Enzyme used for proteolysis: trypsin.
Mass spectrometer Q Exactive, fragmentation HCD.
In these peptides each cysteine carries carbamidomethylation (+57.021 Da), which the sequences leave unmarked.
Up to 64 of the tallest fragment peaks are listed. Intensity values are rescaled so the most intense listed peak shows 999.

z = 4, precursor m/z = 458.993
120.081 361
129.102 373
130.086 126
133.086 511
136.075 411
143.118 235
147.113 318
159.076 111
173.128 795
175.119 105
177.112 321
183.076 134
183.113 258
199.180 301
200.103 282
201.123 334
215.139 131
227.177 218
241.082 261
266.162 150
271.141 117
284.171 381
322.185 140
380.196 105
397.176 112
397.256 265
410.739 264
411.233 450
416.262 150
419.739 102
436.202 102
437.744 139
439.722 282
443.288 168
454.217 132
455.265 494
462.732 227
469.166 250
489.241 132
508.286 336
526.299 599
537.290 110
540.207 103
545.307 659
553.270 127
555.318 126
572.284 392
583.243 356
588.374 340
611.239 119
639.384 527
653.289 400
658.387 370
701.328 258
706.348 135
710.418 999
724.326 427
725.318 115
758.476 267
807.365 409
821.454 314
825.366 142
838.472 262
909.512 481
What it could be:
  LAHDTDATVAQAIELHK (0.99)
Chemical formula: C79H129N23O27 | Calculated monoisotopic mass: 1831.9428 Da | Matched intensity: 57% | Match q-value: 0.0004 | Neutral mass: 1831.943 Da
Explained peaks:
147.113	y1
284.171	y2
397.256	y3
526.299	y4
639.384	y5
710.418	y6
838.472	y7
419.739	y7++
909.512	y8
455.265	y8++
555.318	y10++
322.185	b3
653.289	b6
724.326	b7
825.366	b8
129.102	y1-H2O
130.086	y1-NH3
266.162	y2-H2O
508.286	y4-H2O
821.454	y7-NH3
410.739	y7-H2O++
411.233	y7-NH3++
807.365	b8-H2O
489.241	b10-H2O++
553.270	b11-H2O++
173.128	int TV-CO
183.113	int TV-H2O
200.103	int AQ
201.123	int TV
271.141	int AQA
469.166	int HDTD